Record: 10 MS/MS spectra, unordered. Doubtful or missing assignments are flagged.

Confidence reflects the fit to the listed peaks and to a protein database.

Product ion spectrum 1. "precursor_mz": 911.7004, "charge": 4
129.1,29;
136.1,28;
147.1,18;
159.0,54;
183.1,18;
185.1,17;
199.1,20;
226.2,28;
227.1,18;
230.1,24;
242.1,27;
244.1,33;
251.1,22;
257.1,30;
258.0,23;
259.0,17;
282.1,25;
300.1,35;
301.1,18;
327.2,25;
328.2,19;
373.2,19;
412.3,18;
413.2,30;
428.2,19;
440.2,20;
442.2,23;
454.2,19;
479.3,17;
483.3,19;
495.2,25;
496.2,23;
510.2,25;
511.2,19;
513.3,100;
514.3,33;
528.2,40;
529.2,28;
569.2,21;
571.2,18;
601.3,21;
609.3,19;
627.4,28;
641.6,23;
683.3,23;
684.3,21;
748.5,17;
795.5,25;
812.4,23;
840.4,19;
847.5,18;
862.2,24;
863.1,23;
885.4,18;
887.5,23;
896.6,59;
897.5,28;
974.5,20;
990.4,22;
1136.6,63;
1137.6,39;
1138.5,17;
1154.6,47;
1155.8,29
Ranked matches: no confident match
Measured neutral mass: 3642.772 Da

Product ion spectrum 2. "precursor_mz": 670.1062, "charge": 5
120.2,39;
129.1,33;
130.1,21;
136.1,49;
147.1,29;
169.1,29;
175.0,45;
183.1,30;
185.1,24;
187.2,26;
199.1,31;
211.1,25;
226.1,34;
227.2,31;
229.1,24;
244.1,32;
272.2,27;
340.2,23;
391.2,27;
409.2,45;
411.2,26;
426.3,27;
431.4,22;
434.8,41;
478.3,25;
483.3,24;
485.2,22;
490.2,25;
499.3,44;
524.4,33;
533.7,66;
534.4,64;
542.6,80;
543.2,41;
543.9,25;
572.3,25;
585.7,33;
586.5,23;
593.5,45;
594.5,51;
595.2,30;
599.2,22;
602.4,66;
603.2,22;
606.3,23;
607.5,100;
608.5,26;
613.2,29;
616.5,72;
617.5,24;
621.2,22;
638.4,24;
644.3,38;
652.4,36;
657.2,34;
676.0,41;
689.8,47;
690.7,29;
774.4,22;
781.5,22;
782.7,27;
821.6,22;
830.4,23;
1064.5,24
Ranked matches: none found
Measured neutral mass: 3345.495 Da

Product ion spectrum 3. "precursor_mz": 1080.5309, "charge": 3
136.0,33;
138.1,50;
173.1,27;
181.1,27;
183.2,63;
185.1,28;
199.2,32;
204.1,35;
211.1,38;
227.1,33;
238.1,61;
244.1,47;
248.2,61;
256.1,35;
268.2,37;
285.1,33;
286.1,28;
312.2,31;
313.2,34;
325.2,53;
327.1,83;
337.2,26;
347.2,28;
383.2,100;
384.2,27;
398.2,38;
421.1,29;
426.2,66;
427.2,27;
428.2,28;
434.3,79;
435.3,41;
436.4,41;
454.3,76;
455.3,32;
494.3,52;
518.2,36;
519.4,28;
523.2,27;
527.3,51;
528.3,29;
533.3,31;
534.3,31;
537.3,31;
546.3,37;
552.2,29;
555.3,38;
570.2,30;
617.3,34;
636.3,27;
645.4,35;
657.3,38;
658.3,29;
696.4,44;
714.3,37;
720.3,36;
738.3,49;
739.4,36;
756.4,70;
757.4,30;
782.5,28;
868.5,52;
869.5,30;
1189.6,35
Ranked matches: unidentified
Measured neutral mass: 3238.571 Da

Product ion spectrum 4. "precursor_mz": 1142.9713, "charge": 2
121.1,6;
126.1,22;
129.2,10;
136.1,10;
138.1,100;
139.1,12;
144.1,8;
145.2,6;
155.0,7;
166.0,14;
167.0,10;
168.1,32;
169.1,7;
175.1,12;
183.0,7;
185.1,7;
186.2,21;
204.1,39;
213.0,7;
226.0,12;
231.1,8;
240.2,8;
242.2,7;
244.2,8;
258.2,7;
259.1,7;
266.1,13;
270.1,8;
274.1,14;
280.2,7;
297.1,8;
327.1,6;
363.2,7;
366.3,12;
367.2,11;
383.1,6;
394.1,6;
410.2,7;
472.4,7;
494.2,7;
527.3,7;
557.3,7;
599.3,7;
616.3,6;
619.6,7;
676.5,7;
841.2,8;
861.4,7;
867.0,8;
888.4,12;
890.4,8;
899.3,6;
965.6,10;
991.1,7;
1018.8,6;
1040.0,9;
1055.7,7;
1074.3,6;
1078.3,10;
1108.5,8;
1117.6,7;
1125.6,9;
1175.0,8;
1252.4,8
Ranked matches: no reliable match
Measured neutral mass: 2283.928 Da

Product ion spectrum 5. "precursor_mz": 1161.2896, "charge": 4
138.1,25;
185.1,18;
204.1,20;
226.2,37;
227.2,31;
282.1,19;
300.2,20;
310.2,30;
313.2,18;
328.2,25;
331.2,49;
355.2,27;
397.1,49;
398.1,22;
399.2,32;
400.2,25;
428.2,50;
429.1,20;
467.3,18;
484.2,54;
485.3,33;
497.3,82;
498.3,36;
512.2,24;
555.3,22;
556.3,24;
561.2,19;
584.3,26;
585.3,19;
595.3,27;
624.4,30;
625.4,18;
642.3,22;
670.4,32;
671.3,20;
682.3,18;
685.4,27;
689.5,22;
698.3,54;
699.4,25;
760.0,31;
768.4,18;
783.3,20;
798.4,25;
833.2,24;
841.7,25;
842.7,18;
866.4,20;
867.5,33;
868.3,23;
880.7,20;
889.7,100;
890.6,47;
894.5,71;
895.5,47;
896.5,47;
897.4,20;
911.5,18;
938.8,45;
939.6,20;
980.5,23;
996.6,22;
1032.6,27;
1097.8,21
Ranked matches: no reliable match
Measured neutral mass: 4641.129 Da

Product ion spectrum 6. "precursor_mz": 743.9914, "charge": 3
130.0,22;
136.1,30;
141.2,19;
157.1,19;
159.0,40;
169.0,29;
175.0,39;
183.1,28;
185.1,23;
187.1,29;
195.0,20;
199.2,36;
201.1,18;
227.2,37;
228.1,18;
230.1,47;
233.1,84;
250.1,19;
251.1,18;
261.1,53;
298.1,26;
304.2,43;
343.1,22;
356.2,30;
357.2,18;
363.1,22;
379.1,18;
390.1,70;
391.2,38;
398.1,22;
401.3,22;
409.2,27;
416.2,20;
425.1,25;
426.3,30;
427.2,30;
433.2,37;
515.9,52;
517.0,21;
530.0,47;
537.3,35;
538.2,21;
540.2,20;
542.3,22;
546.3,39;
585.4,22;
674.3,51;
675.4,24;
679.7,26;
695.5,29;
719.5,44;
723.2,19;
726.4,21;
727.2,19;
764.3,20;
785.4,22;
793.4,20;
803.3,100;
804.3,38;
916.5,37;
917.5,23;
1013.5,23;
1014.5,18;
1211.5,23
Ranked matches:
* SAPYEFPEES[Phospho]PIEQLEER (95%)
Cleavages seen: 9 of 17
Measured neutral mass: 2228.952 Da
Labelled peaks: y1 at 175.0; y2 at 304.2; y3 at 433.2; y4 at 546.3; y5 at 674.3; y6 at 803.3; y7 at 916.5; y8 at 1013.5; b2 at 159.0; y1-H2O at 157.1; y6-H2O at 785.4; y10-H3PO4 at 1211.5; a7 at 764.3; y12-H3PO4++ or y11++ at 719.5; imm. Y at 136.1; y5 isotope at 675.4; y6 isotope at 804.3; y7 isotope at 917.5; y8 isotope at 1014.5

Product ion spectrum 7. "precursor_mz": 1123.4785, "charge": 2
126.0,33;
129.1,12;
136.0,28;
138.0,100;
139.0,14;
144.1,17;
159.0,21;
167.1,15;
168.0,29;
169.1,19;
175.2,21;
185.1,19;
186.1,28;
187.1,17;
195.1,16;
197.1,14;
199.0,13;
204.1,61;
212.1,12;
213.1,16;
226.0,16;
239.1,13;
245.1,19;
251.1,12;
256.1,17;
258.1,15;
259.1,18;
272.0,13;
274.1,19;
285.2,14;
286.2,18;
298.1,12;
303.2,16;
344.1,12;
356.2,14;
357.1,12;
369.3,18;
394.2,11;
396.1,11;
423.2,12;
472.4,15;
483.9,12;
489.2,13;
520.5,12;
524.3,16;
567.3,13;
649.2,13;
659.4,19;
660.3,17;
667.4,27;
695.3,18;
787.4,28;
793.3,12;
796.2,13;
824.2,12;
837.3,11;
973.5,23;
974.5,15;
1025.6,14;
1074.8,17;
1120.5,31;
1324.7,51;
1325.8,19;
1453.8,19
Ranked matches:
* ASDSNT[Phospho]HEGFFWQGLWQR (80%)
* ASDS[Phospho]NTHEGFFWQGLWQR (15%)
Too few site-determining ions to place the modification firmly.
Measured neutral mass: 2244.942 Da
Labelled peaks for the first candidate: y1 at 175.2; y2 at 303.2; y3 at 489.2; y5 at 659.4; y6 at 787.4; y7 at 973.5; y8 at 1120.5; y10 at 1324.7; y11 at 1453.8; y12++ at 796.2; b3 at 274.1; b7 at 793.3; y2-H2O at 285.2; y2-NH3 at 286.2; b3-H2O at 256.1; b7-H3PO4 at 695.3; b8-H3PO4 at 824.2; y7 isotope at 974.5; y10 isotope at 1325.8

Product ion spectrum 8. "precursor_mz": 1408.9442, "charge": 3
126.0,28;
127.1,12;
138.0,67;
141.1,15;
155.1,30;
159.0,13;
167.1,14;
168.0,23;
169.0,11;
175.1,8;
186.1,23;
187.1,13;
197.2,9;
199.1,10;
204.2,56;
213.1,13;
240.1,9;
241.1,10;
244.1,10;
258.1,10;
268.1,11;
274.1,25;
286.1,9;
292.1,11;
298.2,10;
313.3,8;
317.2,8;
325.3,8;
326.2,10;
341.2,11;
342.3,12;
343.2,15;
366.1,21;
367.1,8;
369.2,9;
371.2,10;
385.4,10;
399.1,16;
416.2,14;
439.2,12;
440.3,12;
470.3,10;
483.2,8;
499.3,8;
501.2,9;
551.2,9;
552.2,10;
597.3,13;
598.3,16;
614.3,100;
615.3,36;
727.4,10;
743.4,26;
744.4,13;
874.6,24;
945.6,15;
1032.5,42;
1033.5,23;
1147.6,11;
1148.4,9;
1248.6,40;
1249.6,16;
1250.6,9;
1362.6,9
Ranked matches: no reliable match
Measured neutral mass: 4223.811 Da

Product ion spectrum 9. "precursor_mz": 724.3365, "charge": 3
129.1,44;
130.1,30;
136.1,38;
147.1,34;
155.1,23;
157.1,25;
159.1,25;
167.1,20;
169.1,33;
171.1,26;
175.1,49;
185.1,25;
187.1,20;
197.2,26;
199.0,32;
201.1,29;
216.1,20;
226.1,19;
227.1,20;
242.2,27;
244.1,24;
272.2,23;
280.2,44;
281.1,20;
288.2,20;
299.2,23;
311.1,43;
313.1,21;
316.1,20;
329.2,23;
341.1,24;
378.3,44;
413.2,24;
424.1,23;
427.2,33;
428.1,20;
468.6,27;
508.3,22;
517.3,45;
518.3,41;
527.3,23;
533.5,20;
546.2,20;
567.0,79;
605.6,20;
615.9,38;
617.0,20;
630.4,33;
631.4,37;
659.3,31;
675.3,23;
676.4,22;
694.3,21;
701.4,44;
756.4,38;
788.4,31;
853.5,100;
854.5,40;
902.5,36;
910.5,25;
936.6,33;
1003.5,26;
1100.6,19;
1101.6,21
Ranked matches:
* TGSSPNSVSSS[Phospho]PTNSAITQLR (45%)
* TGSS[Phospho]PNSVSSSPTNSAITQLR (15%)
* TGSSPNSVS[Phospho]SSPTNSAITQLR (15%)
* TGSSPNSVSS[Phospho]SPTNSAITQLR (10%)
Too few site-determining ions to place the modification firmly.
Measured neutral mass: 2169.988 Da
Labelled peaks for the first candidate: y1 at 175.1; y2 at 288.2; y4 at 517.3; y5 at 630.4; y6 at 701.4; y7 at 788.4; y8 at 902.5; y9 at 1003.5; y10 at 1100.6; b2 at 159.1; b7 at 631.4; y1-H2O at 157.1

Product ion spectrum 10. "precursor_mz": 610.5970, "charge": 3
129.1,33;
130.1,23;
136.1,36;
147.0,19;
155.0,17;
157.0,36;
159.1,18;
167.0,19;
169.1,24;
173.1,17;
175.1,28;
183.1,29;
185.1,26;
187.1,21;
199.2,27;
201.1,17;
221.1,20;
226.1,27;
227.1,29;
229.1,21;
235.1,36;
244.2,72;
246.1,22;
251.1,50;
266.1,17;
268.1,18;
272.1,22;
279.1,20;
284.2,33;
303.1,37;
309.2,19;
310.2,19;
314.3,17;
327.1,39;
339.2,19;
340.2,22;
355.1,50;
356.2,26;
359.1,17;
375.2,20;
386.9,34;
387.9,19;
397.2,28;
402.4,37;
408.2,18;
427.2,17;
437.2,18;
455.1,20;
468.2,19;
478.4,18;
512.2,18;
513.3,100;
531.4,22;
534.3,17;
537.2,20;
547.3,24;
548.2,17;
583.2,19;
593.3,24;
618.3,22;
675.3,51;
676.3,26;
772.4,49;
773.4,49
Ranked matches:
* SPVFSFS[Phospho]PEPGAGDEAR (95%)
Cleavages seen: 10 of 16
Measured neutral mass: 1828.769 Da
Labelled peaks: y1 at 175.1; y2 at 246.1; y3 at 375.2; y5 at 547.3; y6 at 618.3; y7 at 675.3; y8 at 772.4; y8++ at 386.9; y11++ at 583.2; b2 at 185.1; b3 at 284.2; b12-H3PO4++ at 593.3; y7 isotope at 676.3

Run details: Organism(s): Mus musculus. MS/MS acquired on Orbitrap Fusion Lumos. MS2 resolution: low (0.5 m/z tolerance).